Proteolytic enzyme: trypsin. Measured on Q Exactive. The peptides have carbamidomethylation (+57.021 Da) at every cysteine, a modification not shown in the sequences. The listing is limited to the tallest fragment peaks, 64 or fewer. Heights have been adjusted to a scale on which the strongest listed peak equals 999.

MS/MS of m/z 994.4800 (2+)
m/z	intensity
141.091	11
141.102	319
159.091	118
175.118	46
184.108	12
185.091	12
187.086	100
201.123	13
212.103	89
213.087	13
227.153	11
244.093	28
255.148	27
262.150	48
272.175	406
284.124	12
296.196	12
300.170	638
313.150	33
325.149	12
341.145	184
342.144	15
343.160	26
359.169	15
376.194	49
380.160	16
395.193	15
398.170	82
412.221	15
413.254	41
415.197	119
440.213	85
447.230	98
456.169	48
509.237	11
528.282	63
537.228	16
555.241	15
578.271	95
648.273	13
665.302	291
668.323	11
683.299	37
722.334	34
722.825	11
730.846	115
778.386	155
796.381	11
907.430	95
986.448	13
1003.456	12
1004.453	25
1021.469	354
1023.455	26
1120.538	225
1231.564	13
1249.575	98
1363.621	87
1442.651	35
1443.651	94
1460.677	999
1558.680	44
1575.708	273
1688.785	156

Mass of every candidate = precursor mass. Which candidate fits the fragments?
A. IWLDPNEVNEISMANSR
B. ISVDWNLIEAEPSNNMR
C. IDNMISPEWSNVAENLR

A, which is IWLDPNEVNEISMANSR. b and y ions matched: 19 for A, 3 for B and 2 for C.

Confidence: 0.99
What each peak is:
  175.118 y1
  262.150 y2
  376.194 y3
  447.230 y4
  578.271 y5
  665.302 y6
  778.386 y7
  907.430 y8
  1021.469 y9
  1120.538 y10
  1249.575 y11
  1363.621 y12
  1460.677 y13
  730.846 y13++
  1575.708 y14
  1688.785 y15
  300.170 b2
  413.254 b3
  528.282 b4
  359.169 y3-NH3
  648.273 y6-NH3
  1003.456 y9-H2O
  1004.453 y9-NH3
  1231.564 y11-H2O
  1443.651 y13-NH3
  722.334 y13-NH3++
  1558.680 y14-NH3
  272.175 a2
  184.108 int PN-CO
  185.091 int DP-CO
  201.123 int IS
  212.103 int PN
  213.087 int DP
  244.093 int NE
  325.149 int NEV-H2O
  341.145 int PNE
  343.160 int NEV
  415.197 int WLD
  440.213 int LDPN
  456.169 int DPNE
  683.299 int PNEVNE
  159.091 immonium W